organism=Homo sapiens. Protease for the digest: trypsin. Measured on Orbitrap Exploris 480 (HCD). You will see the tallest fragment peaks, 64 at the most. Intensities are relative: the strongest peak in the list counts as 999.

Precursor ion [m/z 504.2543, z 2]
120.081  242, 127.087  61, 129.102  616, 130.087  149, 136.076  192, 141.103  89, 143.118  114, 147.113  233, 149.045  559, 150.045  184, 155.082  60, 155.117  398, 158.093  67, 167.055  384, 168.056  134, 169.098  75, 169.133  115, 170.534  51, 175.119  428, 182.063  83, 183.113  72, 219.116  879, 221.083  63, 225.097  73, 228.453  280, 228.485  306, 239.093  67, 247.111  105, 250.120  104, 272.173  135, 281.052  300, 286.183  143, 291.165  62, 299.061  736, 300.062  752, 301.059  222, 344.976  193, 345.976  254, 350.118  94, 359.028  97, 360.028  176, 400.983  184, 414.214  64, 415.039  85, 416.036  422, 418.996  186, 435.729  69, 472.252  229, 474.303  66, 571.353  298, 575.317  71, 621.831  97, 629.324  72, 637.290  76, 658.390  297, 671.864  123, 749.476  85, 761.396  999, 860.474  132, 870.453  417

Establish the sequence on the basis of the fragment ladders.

Precursor m/z = 504.2543, charge = 2+, neutral mass = 1006.494 Da.

y ladder (C-terminus first), start = water + proton (19.018):
y1 175.119: +156.101 = R
y 474.303: +299.184 = a stretch that the mass alone does not identify
y 571.353: +97.050 = P
y 658.390: +87.037 = S
y 761.396: +103.006 = C
y 860.474: +99.078 = V
From the last y ion to the whole peptide (MH+): 147.03 = M(+15.99)

b series from the N-terminal end, starting value H+ (1.007):
b2 247.111: +246.104 = a gap that could be M(+15.99) + V
b3 350.118: +103.007 = C

Result: M(+15.99)VCSP<299.184>R, incomplete where a mass is shown.

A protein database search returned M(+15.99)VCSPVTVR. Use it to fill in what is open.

The gap of 299.184 is VTV, calculated 299.185.
Total: 1006.494 Da calculated, 1006.494 Da from the precursor.

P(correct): 99%
Annotation:
y7	761.40
a2	219.12
y1	175.12
y5	571.35
y6	658.39
precursor-CH4SO++	472.25
y5++	286.18
y8	860.47
b2	247.11
b3	350.12
b2-CH4SO	183.11
y1-NH3	158.09
y4	474.30